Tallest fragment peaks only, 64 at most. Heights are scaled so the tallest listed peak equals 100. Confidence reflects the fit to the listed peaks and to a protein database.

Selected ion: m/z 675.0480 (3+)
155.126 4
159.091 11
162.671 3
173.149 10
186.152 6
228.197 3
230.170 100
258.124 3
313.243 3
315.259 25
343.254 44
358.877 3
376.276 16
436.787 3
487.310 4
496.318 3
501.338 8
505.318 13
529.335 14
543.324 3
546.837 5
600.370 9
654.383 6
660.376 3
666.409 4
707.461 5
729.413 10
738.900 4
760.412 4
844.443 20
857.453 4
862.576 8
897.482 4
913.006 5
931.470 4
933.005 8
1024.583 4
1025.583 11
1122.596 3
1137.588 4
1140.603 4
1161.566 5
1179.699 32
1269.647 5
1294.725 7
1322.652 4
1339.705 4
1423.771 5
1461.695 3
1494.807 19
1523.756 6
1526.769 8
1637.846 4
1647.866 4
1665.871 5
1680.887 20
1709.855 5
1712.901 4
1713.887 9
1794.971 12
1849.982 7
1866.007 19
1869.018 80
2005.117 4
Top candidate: [TMT6plex]-LWAEDSTEK[TMT6plex]EK[TMT6plex] (confidence 99%)
Molecular formula: C82[13C]12H150N17[15N]3O28
Monoisotopic mass: 2022.1242 Da
Share of listed intensity explained: 58%
Backbone bonds with an ion: 10 of 10
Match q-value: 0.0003
Species: Canis lupus
Annotated peaks: y1 = 376.276 | y2 = 505.318 | y3 = 862.576 | y4^2 = 496.318 | y5^2 = 546.837 | y6 = 1179.699 | y7 = 1294.725 | y8 = 1423.771 | y9 = 1494.807 | y10 = 1680.887 | b1 = 343.254 | b2 = 529.335 | b3 = 600.370 | b4 = 729.413 | b5 = 844.443 | b6 = 931.470 | b8 = 1161.566 | b10 = 1647.866 | y2-H2O = 487.310 | y9-H2O^2 = 738.900 | a1 = 315.259 | a2 = 501.338 | internal-WA = 258.124 | imm(W) = 159.091 | whole tag = 230.170

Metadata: organism=Canis lupus familiaris. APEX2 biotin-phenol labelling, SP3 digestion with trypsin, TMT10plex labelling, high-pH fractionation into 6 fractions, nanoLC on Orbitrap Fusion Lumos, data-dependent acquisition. The sample: strain: MDCK-II. Proteins were cut into peptides with trypsin. Spectra from Orbitrap Fusion Lumos.